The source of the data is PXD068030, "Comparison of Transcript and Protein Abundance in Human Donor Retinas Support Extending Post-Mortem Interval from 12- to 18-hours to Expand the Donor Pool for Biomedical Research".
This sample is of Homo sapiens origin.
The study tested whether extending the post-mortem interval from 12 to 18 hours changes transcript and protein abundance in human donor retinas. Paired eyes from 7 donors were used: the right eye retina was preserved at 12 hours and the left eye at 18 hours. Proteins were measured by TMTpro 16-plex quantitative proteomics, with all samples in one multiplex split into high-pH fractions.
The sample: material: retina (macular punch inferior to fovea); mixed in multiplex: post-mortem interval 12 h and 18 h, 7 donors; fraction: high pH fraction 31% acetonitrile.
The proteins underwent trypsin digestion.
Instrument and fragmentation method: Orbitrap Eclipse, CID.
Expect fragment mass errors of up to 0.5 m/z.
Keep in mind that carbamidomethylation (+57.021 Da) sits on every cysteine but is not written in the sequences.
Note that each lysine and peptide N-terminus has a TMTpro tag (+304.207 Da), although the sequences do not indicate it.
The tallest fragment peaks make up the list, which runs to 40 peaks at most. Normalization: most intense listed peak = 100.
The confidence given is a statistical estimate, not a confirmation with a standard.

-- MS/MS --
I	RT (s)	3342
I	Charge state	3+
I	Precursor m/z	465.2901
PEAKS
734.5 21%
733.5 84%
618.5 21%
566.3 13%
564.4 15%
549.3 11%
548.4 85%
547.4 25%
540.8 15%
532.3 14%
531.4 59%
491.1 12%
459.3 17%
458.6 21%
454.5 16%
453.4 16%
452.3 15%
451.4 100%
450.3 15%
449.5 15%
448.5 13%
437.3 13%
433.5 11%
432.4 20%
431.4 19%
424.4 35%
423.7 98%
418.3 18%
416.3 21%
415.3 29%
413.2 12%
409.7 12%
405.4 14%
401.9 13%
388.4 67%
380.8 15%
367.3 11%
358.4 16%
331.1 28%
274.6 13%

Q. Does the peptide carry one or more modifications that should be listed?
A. No, there is none to report.

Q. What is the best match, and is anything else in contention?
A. ELADLPK (0.99)

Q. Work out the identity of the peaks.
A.
451.4  y1
423.7  b5++
548.4  y2
733.5  b4
531.4  y2-NH3
424.4  y5++
547.4  b2
618.5  b3
734.5  b4 isotope
358.4  b4-H2O++
452.3  y1 isotope
532.3  y2-NH3 isotope
367.3  b4++
549.3  y2 isotope

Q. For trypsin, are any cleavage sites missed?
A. No missed cleavages.